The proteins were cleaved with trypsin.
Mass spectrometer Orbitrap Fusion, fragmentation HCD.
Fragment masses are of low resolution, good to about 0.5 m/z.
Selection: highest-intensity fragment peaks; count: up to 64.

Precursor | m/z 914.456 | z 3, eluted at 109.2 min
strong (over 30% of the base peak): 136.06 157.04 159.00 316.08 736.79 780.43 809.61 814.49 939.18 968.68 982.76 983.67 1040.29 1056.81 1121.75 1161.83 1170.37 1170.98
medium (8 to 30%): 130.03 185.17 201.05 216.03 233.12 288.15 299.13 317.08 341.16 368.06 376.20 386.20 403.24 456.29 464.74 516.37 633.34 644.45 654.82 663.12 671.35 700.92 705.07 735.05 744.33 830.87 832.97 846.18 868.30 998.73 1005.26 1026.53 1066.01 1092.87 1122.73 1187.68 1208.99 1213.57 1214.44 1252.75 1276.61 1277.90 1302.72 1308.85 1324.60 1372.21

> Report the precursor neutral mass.
It is 2740.346 Da, since (m/z − 1.00728) × 3 gives that value.

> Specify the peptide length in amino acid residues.
Residues: 23.

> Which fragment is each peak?
516.37 y4, 644.45 y5, 814.49 y7, 998.73 y9, 1161.83 y10, 1308.85 y11, 654.82 y11++, 832.97 y14++, 939.18 y16++, 982.76 y17++, 1040.29 y18++, 1121.75 y19++, 1170.37 y20++, 780.43 y20+++, 1213.57 y21++, 809.61 y21+++, 316.08 b2, 403.24 b3, 1170.98 b20++, 157.04 y1-H2O, 288.15 y2 or a2, 136.06 Y immonium, 159.00 W immonium

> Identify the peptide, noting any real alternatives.
WESPYDSPDQDLFYAIAVKDLIR (confident, 99%)

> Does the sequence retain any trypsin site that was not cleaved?
Total missed: 1 (after K19).

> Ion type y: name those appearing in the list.
y4, y5, y7, y9, y10, y11, y14, y16, y17, y18, y19, y20 and y21.

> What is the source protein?
Sortilin-related receptor (Sorl1, O88307), residues 1953 to 1975.